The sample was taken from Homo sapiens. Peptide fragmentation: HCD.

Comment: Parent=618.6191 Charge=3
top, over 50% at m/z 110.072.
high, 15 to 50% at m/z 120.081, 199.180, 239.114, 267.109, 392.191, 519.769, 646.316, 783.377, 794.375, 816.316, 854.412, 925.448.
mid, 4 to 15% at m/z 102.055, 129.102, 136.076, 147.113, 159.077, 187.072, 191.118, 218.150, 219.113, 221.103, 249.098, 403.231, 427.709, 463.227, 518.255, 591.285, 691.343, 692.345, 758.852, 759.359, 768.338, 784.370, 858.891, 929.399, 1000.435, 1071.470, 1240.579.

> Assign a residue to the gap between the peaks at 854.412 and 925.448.
The gap is 71.036, which matches alanine (A), residue mass 71.037.

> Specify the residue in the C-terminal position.
E, that is, glutamate.

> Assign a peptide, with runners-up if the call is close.
1. HEAFESDLAAHQDRVE | confident

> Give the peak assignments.
E immonium at 102.06, H immonium at 110.07, F immonium at 120.08, int AF-CO at 191.12, int AF at 219.11, a2 at 239.11, b2-H2O at 249.10, b2 at 267.11, y6^2+ at 392.19, y3 at 403.23, y7^2+ at 427.71, y8^2+ at 463.23, y4 at 518.26, y9^2+ at 519.77, y5 at 646.32, y13^2+ at 758.85, y13^2+ isotope at 759.36, y6 at 783.38, y14^2+ at 794.38, b7 at 816.32, y7 at 854.41, y15^2+ at 858.89, y8 at 925.45, b8 at 929.40, b9 at 1000.44, b10 at 1071.47, y11 at 1240.58

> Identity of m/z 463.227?
m/z 463.227 is due to y8^2+, that is, the last 8 residues (AAHQDRVE), charge 2+.

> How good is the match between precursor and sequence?
Computed m/z 618.6186, giving +0.8 ppm error.

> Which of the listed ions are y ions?
y3, y4, y5, y6, y7, y8, y9, y11, y13, y14 and y15.

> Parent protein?
Alpha-actinin-1 (ACTN1, P12814), residues 437 to 452 (other genes whose proteins hold it: 3).